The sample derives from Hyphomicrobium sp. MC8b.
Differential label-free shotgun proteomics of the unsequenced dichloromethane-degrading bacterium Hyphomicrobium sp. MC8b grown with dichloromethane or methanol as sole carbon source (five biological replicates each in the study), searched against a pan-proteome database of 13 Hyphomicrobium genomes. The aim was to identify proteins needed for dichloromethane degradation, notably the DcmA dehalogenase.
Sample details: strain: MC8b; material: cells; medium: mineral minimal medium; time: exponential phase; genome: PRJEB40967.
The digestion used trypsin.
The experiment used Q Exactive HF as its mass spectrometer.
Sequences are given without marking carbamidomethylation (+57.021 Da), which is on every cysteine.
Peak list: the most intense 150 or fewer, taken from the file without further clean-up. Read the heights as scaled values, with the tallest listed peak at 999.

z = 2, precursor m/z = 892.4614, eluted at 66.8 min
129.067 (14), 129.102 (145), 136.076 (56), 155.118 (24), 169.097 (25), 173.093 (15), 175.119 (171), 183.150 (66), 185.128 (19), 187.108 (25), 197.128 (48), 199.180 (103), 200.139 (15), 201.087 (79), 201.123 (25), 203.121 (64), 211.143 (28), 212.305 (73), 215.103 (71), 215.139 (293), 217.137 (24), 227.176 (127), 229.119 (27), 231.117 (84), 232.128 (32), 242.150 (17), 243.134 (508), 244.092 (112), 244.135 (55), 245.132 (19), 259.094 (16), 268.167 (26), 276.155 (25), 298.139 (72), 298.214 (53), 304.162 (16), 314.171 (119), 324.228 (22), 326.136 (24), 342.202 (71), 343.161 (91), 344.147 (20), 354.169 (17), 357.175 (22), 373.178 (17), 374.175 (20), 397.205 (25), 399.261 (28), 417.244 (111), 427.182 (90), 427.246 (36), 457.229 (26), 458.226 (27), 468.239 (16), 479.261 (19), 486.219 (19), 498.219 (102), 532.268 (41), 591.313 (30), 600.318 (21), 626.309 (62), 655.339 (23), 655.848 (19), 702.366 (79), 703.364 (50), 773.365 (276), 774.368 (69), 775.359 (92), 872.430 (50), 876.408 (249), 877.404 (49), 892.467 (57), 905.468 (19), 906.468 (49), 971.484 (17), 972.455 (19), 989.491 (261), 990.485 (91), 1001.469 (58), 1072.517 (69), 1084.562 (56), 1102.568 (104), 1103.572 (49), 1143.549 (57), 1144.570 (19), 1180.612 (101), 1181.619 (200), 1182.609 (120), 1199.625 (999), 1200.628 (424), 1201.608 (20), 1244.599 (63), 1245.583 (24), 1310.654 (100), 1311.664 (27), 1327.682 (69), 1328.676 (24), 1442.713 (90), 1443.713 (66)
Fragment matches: y1 = 175.119, y2 = 304.162, y3 = 417.244, y4 = 532.268, y6 = 775.359, y7 = 876.408, y8 = 989.491, y9 = 1102.568, y10 = 1199.625, y10^2+ = 600.318, y11 = 1327.682, y12 = 1442.713, b2 = 243.134, b3 = 342.202, b4 = 457.229, y8-H2O = 971.484, y8-NH3 = 972.455, y9-H2O = 1084.562, y10-H2O = 1181.619, y10-H2O^2+ = 591.313, y11-NH3 = 1310.654, y11-H2O^2+ = 655.339, a2 = 215.139, int(PI-CO) = 183.150, int(VD-CO) = 187.108, int(IL-CO) = 199.180, int(EV-CO) = 201.123, int(PI) = 211.143, int(VD) = 215.103, int(IL) = 227.176, int(EV) = 229.119, int(DQ) = 244.092, int(PIL) = 324.228, int(EVD-H2O) = 326.136, int(VDQ) = 343.161, int(EVD) = 344.147, int(LTNE) = 458.226, b2 iso1 = 244.135, y7 iso1 = 877.404, y9 iso1 = 1103.572, y10 iso1 = 1200.628, y11-NH3 iso1 = 1311.664, y11 iso1 = 1328.676, y12 iso1 = 1443.713
Ranked matches:
1) LEVDQPILTNEDLER	0.99
Mass error: +4.6 ppm; Cleavages seen: 12 of 14; From protein: Glutamate synthase [NADPH] large chain (HYPDE_36873, N0BF47); Location: 592-606; Measured neutral mass: 1782.908 Da; Order not shown by the fragments: L1-E2, N10-E11